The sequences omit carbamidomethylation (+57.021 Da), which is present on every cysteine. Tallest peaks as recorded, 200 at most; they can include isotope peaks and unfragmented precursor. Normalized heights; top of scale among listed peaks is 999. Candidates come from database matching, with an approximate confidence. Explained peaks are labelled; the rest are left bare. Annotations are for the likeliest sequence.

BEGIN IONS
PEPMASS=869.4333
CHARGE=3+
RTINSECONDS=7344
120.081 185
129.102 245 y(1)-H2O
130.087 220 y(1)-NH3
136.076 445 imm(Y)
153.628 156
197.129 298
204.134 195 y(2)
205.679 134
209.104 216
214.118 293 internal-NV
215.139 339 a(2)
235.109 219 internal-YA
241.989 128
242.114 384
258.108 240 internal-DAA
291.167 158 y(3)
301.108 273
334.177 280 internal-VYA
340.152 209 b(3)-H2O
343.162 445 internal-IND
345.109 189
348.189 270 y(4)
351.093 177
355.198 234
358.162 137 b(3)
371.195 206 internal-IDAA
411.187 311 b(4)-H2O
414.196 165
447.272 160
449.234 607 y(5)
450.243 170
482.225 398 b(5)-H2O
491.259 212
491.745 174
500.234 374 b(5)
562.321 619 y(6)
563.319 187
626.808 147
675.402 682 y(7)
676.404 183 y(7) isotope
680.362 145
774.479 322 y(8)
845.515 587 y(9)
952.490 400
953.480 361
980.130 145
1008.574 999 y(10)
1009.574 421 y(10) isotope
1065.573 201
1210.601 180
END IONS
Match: EIDAAINDIAEDDNVYAVIITGSGK
Confidence: highly likely, 90%
Theoretical neutral mass: 2605.2759 Da; Precursor mass error: +0.8 ppm

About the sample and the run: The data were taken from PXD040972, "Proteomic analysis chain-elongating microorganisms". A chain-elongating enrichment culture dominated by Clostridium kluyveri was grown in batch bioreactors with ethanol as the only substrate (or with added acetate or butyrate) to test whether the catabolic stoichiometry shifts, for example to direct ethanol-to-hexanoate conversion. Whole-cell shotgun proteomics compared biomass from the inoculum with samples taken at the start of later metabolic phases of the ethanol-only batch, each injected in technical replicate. Recorded for this sample: organism: Clostridium kluyveri-dominated enrichment culture; material: cell pellet; medium: mineral medium. Cleavage enzyme: trypsin. Mass spectrometer: Q Exactive. Fragmentation method: HCD.